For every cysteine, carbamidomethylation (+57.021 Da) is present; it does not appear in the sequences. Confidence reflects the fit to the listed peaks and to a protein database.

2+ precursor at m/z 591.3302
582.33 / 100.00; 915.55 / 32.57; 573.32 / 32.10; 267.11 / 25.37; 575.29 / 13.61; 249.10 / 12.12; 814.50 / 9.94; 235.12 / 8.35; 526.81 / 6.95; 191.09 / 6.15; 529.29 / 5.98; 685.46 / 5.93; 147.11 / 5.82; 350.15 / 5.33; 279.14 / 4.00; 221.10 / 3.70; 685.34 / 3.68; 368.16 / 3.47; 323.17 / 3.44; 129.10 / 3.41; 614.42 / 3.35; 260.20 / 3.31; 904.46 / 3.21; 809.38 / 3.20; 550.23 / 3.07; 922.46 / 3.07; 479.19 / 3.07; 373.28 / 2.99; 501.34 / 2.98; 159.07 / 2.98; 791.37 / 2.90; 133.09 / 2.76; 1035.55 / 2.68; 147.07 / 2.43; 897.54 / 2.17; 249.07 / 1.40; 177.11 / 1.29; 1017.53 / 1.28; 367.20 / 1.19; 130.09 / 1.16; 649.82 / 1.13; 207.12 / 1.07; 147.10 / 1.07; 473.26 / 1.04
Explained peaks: 147.11 [y1 +K] | 260.20 [y2 +L] | 373.28 [y3 +L] | 501.34 [y4 +Q] | 614.42 [y5 +L] | 685.46 [y6 +A] | 814.50 [y7 +E] | 915.55 [y8 +T] | 526.81 [y9(2+) +H] | 267.11 [b2 +EH] | 368.16 [b3 +T] | 809.38 [b7] | 922.46 [b8 +L] | 1035.55 [b9 +L] | 129.10 [y1-H2O] | 130.09 [y1-NH3] | 897.54 [y8-H2O] | 249.10 [b2-H2O] | 350.15 [b3-H2O] | 479.19 [b4-H2O] | 550.23 [b5-H2O] | 791.37 [b7-H2O] | 904.46 [b8-H2O] | 1017.53 [b9-H2O] | 582.33 [p-H2O(2+)]
Peptide call: EHTEALQLLK [0.99]
PTMs: none | Theoretical neutral mass: 1180.6452 Da | Error: +0.6 ppm | Explained intensity: 72% | Backbone bonds with an ion: 9 of 9 | Organism: Homo sapiens | Residues whose order the peaks leave open: none

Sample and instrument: Taxon: Homo sapiens. Cleavage enzyme: trypsin. Fragmentation technique: HCD.